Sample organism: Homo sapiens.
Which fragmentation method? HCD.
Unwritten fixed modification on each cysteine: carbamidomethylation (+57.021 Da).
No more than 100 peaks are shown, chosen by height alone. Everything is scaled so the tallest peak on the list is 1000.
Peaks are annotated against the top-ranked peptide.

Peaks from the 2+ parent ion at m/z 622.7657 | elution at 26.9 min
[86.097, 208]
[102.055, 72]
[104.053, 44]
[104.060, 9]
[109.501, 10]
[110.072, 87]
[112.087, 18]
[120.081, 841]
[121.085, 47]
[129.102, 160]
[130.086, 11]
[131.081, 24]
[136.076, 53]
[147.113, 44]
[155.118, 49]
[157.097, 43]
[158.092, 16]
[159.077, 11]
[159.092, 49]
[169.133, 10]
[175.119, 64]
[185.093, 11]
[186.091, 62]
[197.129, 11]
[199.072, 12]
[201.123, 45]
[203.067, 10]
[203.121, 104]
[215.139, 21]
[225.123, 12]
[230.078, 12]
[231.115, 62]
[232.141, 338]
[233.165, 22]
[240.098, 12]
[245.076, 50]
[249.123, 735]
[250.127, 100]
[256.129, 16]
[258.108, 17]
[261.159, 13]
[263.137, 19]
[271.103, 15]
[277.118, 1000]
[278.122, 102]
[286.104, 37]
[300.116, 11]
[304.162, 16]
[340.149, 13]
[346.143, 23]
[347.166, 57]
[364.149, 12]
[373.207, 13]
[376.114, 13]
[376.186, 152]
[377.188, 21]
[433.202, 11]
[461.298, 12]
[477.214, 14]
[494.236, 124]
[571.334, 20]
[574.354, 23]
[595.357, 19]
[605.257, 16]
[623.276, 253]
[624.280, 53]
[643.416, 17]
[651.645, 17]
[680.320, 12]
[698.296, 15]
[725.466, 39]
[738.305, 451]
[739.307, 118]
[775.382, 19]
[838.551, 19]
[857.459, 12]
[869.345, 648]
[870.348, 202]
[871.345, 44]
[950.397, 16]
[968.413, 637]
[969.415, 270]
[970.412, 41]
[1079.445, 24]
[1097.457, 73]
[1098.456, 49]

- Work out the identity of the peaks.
  102.055 imm E, 104.053 imm M, 112.087 imm R-NH3, 120.081 imm F, 121.085 imm F M+1, 158.092 y1-NH3, 175.119 y1, 203.121 int VM-CO, 231.115 int VM, 232.141 y2, 245.076 int DE, 249.123 a2, 250.127 a2 M+1, 277.118 b2, 278.122 b2 M+1, 346.143 int VMD, 347.166 y3, 376.114 int MDE, 376.186 b3, 377.188 b3 M+1, 477.214 y4-NH3, 494.236 y4, 738.305 y6, 739.307 y6 M+1, 869.345 y7, 870.348 y7 M+1, 871.345 y7 M+2, 950.397 y8-H2O, 968.413 y8, 969.415 y8 M+1, 970.412 y8 M+2, 1079.445 y9-H2O, 1097.457 y9, 1098.456 y9 M+1

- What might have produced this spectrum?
  FEVMDEFDGR
ID confidence: firm
Other possibilities: nothing close

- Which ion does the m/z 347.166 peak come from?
  Identity of m/z 347.166: y3 - the last 3 residues (DGR), charge 1+.